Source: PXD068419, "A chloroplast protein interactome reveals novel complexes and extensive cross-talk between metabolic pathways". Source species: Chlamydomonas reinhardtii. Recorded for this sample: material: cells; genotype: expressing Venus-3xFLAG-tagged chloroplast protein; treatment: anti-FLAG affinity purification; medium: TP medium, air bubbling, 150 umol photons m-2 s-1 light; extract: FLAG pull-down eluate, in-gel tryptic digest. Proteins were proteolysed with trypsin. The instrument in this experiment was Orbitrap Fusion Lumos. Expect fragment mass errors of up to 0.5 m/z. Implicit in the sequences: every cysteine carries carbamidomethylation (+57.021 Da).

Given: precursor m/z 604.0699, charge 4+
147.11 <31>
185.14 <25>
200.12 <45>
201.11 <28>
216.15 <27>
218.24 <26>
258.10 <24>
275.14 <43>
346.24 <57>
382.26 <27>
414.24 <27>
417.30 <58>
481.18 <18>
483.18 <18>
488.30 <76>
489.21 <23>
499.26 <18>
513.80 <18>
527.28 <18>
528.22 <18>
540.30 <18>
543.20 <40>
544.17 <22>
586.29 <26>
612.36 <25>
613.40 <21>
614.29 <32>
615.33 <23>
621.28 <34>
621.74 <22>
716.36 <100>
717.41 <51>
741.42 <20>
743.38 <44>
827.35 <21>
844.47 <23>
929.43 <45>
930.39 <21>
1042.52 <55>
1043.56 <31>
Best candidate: AKVDEAEADIKAISQQLDAAAGAK, 99%
Chemical formula: C102H173N29O38 | Monoisotopic mass: 2412.2496 Da | Error: +0.4 ppm | Bonds covered: 16 of 23 | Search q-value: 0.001 | Residues whose order the peaks leave open: A1-K2, V3-D4, A8-D9, K11-A12, I13-Q15, L17-D18
Interpreted peaks: y1 147.11; b2 200.12; y2 218.24; y3-NH3 258.10; y3 275.14; y4 346.24; b4 414.24; y5 417.30; y6 488.30; y6 M+1 489.21; b5 543.20; b12-H2O++ 612.36; b6 614.29; b12++ 621.28; y8 716.36; y8 M+1 717.41; b7 743.38; y9 844.47; b9 929.43; b9 M+1 930.39; b10 1042.52; b10 M+1 1043.56